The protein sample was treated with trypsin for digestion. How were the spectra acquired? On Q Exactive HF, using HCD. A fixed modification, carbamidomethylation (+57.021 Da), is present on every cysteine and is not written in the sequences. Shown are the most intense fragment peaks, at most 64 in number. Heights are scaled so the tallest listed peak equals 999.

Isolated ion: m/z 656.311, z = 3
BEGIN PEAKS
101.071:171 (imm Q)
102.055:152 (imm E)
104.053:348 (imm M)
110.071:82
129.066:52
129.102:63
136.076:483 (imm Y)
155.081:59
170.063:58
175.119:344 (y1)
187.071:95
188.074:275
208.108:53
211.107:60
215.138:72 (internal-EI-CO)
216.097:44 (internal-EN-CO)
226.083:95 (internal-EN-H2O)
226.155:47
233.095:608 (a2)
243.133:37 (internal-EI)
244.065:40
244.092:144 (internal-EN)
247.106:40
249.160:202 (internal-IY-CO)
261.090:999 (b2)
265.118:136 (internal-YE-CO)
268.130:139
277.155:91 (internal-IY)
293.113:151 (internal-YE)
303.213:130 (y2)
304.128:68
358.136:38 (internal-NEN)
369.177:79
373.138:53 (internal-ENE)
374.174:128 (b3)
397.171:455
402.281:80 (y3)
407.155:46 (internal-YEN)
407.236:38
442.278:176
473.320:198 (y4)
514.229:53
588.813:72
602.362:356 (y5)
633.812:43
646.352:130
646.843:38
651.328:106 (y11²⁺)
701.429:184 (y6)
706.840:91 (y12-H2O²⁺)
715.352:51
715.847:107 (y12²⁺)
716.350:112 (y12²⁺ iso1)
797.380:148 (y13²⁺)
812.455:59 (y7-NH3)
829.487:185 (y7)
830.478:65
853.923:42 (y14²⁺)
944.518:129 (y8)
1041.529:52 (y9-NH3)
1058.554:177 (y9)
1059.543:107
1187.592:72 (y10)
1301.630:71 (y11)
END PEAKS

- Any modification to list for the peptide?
  No, none.

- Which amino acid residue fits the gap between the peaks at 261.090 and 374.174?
  Here the gap is 113.084, a match for leucine or isoleucine (L/I) with its residue mass of 113.084.

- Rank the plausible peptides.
  MEIYENENDQVEAVKR [near certain, 99%]

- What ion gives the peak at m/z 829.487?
  The ion observed at m/z 829.487 is y7. It represents the last 7 residues (QVEAVKR), charge 1+.

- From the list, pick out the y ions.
  y1, y2, y3, y4, y5, y6, y7, y8, y9, y10, y11, y12, y13 and y14.